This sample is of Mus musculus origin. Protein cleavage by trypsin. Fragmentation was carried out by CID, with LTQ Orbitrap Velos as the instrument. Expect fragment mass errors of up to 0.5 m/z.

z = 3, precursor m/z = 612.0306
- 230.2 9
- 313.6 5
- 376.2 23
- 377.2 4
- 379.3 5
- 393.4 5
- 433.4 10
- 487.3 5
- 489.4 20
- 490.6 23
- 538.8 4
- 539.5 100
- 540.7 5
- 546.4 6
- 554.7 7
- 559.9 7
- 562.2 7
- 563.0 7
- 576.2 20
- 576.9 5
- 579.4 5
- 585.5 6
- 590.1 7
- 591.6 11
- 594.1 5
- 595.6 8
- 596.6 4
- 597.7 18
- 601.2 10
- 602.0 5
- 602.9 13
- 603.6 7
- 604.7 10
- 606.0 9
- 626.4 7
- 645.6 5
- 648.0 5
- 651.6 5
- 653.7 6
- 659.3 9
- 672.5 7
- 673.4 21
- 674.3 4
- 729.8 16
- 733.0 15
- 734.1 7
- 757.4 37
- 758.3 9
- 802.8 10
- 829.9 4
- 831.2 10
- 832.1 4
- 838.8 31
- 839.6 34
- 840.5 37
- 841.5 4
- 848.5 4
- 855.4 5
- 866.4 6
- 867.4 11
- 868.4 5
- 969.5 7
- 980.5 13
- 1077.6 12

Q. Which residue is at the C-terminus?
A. K = lysine.

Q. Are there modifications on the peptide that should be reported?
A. Yes, modified as follows: a TMT 6/10/11-plex tag on the N-terminus, a TMT 6/10/11-plex tag on K2 and a TMT 6/10/11-plex tag on K9.

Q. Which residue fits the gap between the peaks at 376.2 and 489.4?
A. Measured gap 113.2 versus residue mass 113.1: a match to leucine or isoleucine (L/I).

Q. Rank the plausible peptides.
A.
1. (tmt)-FK(tmt)MPDMHIK(tmt) 99%

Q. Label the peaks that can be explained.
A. y1 (376.2), y4^2 (379.3), b3^2 (433.4), y2 (489.4), b5^2 (539.5), b6^2 (604.7), parent-H2O^3 (606.0), y3 (626.4), b7^2 (673.4), b8^2 or y8^2 (729.8), y4 (757.4), y4 iso1 (758.3), b3-NH3 (848.5), y6 (969.5), b5 (1077.6)

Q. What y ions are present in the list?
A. y1, y2, y3, y4 and y6.